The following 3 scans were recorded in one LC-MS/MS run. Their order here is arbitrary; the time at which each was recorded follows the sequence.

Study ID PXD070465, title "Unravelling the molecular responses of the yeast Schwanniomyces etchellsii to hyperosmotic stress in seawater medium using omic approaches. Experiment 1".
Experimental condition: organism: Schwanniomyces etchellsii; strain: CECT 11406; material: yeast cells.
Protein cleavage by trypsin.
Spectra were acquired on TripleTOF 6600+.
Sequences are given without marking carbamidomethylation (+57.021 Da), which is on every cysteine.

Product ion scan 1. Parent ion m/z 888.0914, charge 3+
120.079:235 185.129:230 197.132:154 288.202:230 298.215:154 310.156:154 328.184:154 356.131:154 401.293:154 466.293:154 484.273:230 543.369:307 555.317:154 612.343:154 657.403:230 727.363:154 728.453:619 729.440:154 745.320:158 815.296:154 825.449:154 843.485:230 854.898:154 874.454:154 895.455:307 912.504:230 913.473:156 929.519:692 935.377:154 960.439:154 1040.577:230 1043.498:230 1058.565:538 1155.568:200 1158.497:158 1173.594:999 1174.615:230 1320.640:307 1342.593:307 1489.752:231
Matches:
1) IALADAGDSVEDANFDESNANAAILR (99%)
Fragment ions:
120.079 235 imm F
185.129 230 b2
197.132 154 ?
288.202 230 y2
298.215 154 b3
310.156 154 ?
328.184 154 ?
356.131 154 ?
401.293 154 y3
466.293 154 ?
484.273 230 b5
543.369 307 y5
555.317 154 b6
612.343 154 b7
657.403 230 y6
727.363 154 b8
728.453 619 y7
729.440 154 ?
745.320 158 ?
815.296 154 ?
825.449 154 y8-NH3
843.485 230 ?
854.898 154 ?
874.454 154 ?
895.455 307 b10-H2O
912.504 230 y9-NH3
913.473 156 b10
929.519 692 y9
935.377 154 ?
960.439 154 ?
1040.577 230 ?
1043.498 230 ?
1058.565 538 y10
1155.568 200 y11-H2O
1158.497 158 ?
1173.594 999 y11
1174.615 230 ?
1320.640 307 y12
1342.593 307 b14
1489.752 231 ?
Elution time: 27.1 minutes

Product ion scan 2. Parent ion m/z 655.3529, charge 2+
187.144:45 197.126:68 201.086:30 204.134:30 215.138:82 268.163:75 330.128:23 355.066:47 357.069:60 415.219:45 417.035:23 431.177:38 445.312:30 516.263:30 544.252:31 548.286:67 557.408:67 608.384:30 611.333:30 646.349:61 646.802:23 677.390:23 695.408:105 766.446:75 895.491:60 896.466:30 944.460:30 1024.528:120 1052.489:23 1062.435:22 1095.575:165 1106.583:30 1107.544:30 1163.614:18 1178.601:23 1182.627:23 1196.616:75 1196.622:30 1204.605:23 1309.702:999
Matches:
1) ITAEEASYKLGK (99%)
Fragment ions:
187.144 45 a2
197.126 68 b2-H2O
201.086 30 internal-AE
204.134 30 y2
215.138 82 b2
268.163 75 b3-H2O
330.128 23 internal-AEE
355.066 47 ?
357.069 60 ?
415.219 45 b4
417.035 23 ?
431.177 38 internal-TAEE
445.312 30 y4
516.263 30 a5
544.252 31 b5
548.286 67 y10(2+)
557.408 67 ?
608.384 30 y5
611.333 30 ?
646.349 61 precursor-H2O(2+)
646.802 23 ?
677.390 23 y6-H2O
695.408 105 y6
766.446 75 y7
895.491 60 y8
896.466 30 ?
944.460 30 ?
1024.528 120 y9
1052.489 23 ?
1062.435 22 ?
1095.575 165 y10
1106.583 30 b10
1107.544 30 ?
1163.614 18 b11
1178.601 23 y11-H2O
1182.627 23 ?
1196.616 75 y11
1196.622 30 ?
1204.605 23 ?
1309.702 999 precursor
Elution time: 11.6 minutes

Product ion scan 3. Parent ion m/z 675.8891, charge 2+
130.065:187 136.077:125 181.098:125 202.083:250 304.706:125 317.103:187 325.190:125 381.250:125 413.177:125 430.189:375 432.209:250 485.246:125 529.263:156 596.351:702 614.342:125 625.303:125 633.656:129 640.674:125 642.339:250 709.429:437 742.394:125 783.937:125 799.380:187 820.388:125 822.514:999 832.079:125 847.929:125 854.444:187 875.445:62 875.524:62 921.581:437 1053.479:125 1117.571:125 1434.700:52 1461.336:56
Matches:
1) NSDLVIIPAGVPR (99%)
Fragment ions:
130.065 187 ?
136.077 125 ?
181.098 125 ?
202.083 250 b2
304.706 125 ?
317.103 187 b3
325.190 125 ?
381.250 125 ?
413.177 125 ?
430.189 375 b4
432.209 250 ?
485.246 125 ?
529.263 156 b5
596.351 702 y6
614.342 125 a6
625.303 125 b6-NH3
633.656 129 ?
640.674 125 ?
642.339 250 b6
709.429 437 y7
742.394 125 ?
783.937 125 ?
799.380 187 ?
820.388 125 ?
822.514 999 y8
832.079 125 ?
847.929 125 ?
854.444 187 ?
875.445 62 ?
875.524 62 ?
921.581 437 y9
1053.479 125 ?
1117.571 125 ?
1434.700 52 ?
1461.336 56 ?
Elution time: 25.2 minutes